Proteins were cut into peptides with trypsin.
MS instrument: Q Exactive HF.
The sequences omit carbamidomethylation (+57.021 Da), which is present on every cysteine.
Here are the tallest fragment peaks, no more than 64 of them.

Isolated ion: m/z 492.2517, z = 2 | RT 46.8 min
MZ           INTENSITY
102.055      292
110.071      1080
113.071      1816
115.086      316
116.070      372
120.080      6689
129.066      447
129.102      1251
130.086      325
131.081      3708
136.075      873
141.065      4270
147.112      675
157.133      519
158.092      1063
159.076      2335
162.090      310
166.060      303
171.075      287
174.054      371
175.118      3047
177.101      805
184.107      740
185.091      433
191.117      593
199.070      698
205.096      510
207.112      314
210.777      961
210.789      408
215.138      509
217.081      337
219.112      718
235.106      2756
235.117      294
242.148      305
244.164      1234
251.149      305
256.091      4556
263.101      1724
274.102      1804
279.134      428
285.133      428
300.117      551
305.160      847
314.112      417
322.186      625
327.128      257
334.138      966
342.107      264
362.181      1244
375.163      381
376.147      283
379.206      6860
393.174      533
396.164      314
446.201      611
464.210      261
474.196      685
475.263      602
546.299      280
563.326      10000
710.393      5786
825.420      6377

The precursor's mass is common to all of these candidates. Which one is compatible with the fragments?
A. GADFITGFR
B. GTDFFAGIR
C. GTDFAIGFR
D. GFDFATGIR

The peptide is GTDFAIGFR (C). The b and y ions that match come to 4 for A, 6 for B, 8 for C and 2 for D.

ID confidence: confident, 99%
Explained peaks: 175.118 -> y1, 322.186 -> y2, 379.206 -> y3, 563.326 -> y5, 710.393 -> y6, 825.420 -> y7, 159.076 -> b2, 274.102 -> b3, 158.092 -> y1-17, 305.160 -> y2-17, 362.181 -> y3-17, 475.263 -> y4-17, 546.299 -> y5-17, 141.065 -> b2-18, 256.091 -> b3-18, 474.196 -> b5-18, 131.081 -> a2, 177.101 -> internal GF-28, 191.117 -> internal FA-28, 199.070 -> internal TD-18, 205.096 -> internal GF, 217.081 -> internal TD, 219.112 -> internal FA, 235.106 -> internal DF-28, 242.148 -> internal AIG, 263.101 -> internal DF, 334.138 -> internal DFA, 120.080 -> F immonium